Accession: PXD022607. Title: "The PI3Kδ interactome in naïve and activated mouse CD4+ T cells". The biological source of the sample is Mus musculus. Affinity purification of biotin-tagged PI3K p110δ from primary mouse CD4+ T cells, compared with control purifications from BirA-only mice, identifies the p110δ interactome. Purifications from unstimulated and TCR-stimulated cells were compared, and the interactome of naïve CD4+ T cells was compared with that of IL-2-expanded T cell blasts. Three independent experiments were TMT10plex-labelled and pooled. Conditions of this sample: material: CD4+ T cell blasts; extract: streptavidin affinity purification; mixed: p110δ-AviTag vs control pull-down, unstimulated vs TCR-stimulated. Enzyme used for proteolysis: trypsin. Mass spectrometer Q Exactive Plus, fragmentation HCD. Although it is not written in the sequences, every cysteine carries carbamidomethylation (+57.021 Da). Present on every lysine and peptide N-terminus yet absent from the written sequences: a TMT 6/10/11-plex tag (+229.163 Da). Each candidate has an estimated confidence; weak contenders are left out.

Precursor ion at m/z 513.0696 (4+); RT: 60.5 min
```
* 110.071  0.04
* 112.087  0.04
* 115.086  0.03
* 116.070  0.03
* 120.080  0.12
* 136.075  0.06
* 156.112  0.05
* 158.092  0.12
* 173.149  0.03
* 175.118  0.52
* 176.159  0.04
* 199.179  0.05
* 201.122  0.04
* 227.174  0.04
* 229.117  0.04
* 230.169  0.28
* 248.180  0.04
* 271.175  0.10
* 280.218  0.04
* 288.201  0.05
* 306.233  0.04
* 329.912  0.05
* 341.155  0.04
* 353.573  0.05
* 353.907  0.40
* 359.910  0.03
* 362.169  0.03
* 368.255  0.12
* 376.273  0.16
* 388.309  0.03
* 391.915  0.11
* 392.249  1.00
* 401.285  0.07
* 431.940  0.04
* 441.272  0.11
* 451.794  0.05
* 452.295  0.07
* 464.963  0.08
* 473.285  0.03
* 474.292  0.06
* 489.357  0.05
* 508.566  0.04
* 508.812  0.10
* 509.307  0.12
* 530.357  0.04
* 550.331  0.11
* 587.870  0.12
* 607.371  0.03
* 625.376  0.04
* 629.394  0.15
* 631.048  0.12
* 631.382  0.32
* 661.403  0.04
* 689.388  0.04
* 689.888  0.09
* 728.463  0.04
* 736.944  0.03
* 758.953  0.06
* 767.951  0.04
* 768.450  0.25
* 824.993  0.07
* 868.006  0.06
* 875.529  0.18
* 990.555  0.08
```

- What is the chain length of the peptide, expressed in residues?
  11 amino acid residues.

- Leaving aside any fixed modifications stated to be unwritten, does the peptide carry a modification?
  No, there is none to report.

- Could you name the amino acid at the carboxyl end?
  Residue: arginine (R).

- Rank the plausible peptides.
  1. KKDDFVDLLLR, confident

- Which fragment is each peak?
  112.087 immonium R-NH3, 120.080 immonium F, 158.092 y(1)-NH3, 175.118 y(1), 199.179 int(LL-CO), 201.122 int(DL-CO), 227.174 int(LL), 229.117 int(DL), 230.169 intact tag, 271.175 y(2)-NH3, 288.201 y(2), 353.907 b(3)^3+, 362.169 int(DFV), 392.249 b(4)^3+, 401.285 y(3), 441.272 b(5)^3+, 473.285 int(KD), 474.292 b(6)^3+, 508.566 precursor-H2O^4+, 508.812 precursor-NH3^4+, 530.357 b(3)^2+, 550.331 b(8)^3+, 587.870 b(4)^2+, 629.394 y(5), 661.403 b(5)^2+, 728.463 y(6), 768.450 b(7)^2+, 824.993 b(8)^2+, 875.529 y(7), 990.555 y(8)

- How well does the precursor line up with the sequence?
  The expected m/z is 513.0723, making the error -5.3 ppm.